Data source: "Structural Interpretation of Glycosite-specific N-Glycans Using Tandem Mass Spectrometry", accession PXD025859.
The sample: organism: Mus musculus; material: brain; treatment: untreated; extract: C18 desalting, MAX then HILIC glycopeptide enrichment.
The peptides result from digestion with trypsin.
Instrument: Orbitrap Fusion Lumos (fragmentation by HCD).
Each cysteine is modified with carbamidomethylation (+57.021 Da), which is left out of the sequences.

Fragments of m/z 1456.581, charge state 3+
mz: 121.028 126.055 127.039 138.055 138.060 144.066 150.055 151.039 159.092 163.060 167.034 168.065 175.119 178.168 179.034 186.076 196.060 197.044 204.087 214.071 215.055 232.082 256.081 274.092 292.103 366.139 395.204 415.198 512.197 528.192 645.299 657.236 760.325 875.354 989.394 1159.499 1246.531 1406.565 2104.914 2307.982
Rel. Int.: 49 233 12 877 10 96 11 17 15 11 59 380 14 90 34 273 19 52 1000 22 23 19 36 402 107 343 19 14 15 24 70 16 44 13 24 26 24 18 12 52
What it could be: {"LDWLGN(HexNAc5Hex5Fuc1NeuAc1)CSGLNDDSYGYR": 0.90}
Chemical formula: C177H271N31O94S; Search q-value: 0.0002; Protein match: Sodium/potassium-transporting ATPase subunit beta-1 (Atp1b1, P14094); Taxon: Mus musculus; Stretches of unproven order: L1-W3, L4-N6, G9-L10, S14-Y15, G16-Y17
Identified fragments: 204.09 is HexNAc oxonium, 138.06 is HexNAc fragment oxonium, 274.09 is NeuAc-H2O oxonium, 168.07 is HexNAc-2H2O oxonium, 366.14 is HexHexNAc oxonium, 186.08 is HexNAc-H2O oxonium, 292.10 is NeuAc oxonium, 144.07 is HexNAc fragment oxonium, 645.30 is y5, 2307.98 is Y1, 760.33 is y6, 1159.50 is y10, 989.39 is y8, 528.19 is Hex2HexNAc oxonium, 1246.53 is y11, 395.20 is y3, 1406.57 is y12, 657.24 is HexHexNAcNeuAc oxonium, 159.09 is Imm-W, 512.20 is HexHexNAcFuc oxonium, 175.12 is y1, 415.20 is b3, 875.35 is y7, 2104.91 is Y0